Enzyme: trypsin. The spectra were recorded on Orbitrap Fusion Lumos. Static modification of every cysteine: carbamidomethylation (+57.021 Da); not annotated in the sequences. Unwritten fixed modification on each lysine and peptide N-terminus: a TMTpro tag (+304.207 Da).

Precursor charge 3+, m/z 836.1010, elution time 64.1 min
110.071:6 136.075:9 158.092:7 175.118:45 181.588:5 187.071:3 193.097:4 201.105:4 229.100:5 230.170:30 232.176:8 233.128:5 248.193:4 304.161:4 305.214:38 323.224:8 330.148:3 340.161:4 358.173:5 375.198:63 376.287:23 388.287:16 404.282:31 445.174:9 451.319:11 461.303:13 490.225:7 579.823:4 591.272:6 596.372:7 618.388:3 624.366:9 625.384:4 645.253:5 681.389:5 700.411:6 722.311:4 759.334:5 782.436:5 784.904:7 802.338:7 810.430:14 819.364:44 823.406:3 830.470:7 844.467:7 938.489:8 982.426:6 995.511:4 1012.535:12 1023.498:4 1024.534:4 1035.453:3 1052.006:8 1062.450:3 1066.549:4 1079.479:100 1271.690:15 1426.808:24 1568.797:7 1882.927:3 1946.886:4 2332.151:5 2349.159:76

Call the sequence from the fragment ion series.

The neutral mass of the precursor (m/z 836.1010, 3+) is 2505.281 Da.

The y ladder begins at 19.018 (water plus a proton) and is read from the C-terminus:
y1 175.118: +156.100 = R
y2 304.161: +129.043 = E
y3 375.198: +71.037 = A
y4 490.225: +115.027 = D
y5 591.272: +101.047 = T
y6 722.311: +131.039 = M
y7 819.364: +97.053 = P
y8 982.426: +163.062 = Y
y9 1079.479: +97.053 = P
y11 1568.797: +489.318 = a gap, perhaps G + K(+304.21)
y? 1882.927: +314.130 = a gap, perhaps Q + W
Subtract the last y ion from the whole peptide (MH+): 623.36 = a gap, perhaps R + Y, after taking off the terminal +304.21

b ions: N-terminus first, starting mass one proton (1.007):
b1 404.282: +403.275 = V with the terminal +304.21
b2 461.303: +57.021 = G
b3 624.366: +163.063 = Y
b4 681.389: +57.023 = G
b5 810.430: +129.041 = E
b6 938.489: +128.059 = Q
b7 995.511: +57.022 = G

Given the precursor mass, the b ion at 995.511 and the y ion at 1079.479 break bonds that are 432.31 apart: K(+304.21)

The sequence assigned to this spectrum is VGYGEQGKPYPMTDAER, and its computed mass is 2505.282 Da.

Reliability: confident, 99%
Marked peaks:
mz,ion
136.075,immonium Y
158.092,y1-NH3
175.118,y1
187.071,GE internal
201.105,PM-CO internal
229.100,PM internal
304.161,y2
305.214,whole tag
330.148,PMT internal
358.173,y3-NH3
375.198,y3
376.287,a1
404.282,b1
445.174,PMTD internal
461.303,b2
490.225,y4
591.272,y5
596.372,a3
618.388,QGK internal
624.366,b3
645.253,PMTDAE internal
681.389,b4
722.311,y6
782.436,a5
784.904,y11²⁺
802.338,y7-NH3
810.430,b5
819.364,y7
844.467,b10²⁺
938.489,b6
982.426,y8
995.511,b7
1023.498,y15²⁺
1052.006,y16²⁺
1062.450,y9-NH3
1066.549,b14²⁺
1079.479,y9
1568.797,y11
1882.927,y14